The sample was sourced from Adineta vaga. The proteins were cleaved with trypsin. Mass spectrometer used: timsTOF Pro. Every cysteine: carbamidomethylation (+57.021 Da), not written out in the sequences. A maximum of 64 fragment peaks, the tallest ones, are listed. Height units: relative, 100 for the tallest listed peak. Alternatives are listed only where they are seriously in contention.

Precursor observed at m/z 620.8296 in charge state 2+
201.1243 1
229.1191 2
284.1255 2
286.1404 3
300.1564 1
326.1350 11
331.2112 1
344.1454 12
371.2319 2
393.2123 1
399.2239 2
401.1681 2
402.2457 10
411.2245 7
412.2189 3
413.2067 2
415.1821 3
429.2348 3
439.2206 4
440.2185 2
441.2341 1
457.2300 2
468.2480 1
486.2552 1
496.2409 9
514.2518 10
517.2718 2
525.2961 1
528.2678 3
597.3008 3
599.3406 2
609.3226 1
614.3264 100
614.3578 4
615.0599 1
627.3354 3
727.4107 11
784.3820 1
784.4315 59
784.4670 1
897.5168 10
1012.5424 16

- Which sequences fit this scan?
  EVDIGIPDAVGR
Estimated confidence: highly likely
Other possibilities: EVDLGIPDAVGR, less likely
These differ only by I and L, which have the same mass.

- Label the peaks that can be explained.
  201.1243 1 [a2]
229.1191 2 [b2]
284.1255 2 [internal-PDA]
286.1404 3 [internal-DIG]
300.1564 1 [none]
326.1350 11 [b3-H2O]
331.2112 1 [y3]
344.1454 12 [b3]
371.2319 2 [none]
393.2123 1 [none]
399.2239 2 [internal-DIGI]
401.1681 2 [none]
402.2457 10 [y4]
411.2245 7 [none]
412.2189 3 [none]
413.2067 2 [none]
415.1821 3 [none]
429.2348 3 [a4]
439.2206 4 [b4-H2O]
440.2185 2 [none]
441.2341 1 [none]
457.2300 2 [b4]
468.2480 1 [none]
486.2552 1 [a5]
496.2409 9 [b5-H2O]
514.2518 10 [b5]
517.2718 2 [y5]
525.2961 1 [none]
528.2678 3 [none]
597.3008 3 [y6-NH3]
599.3406 2 [a6]
609.3226 1 [b6-H2O]
614.3264 100 [y6]
614.3578 4 [none]
615.0599 1 [none]
627.3354 3 [b6]
727.4107 11 [y7]
784.3820 1 [none]
784.4315 59 [y8]
784.4670 1 [none]
897.5168 10 [y9]
1012.5424 16 [y10]

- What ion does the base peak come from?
  The m/z 614.3264 peak is y6, meaning the last 6 residues (PDAVGR), charge 1+.

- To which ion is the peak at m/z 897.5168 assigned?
  m/z 897.5168 corresponds to y9, i.e. the last 9 residues (IGIPDAVGR), charge 1+.

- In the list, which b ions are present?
  b2, b3, b4, b5 and b6.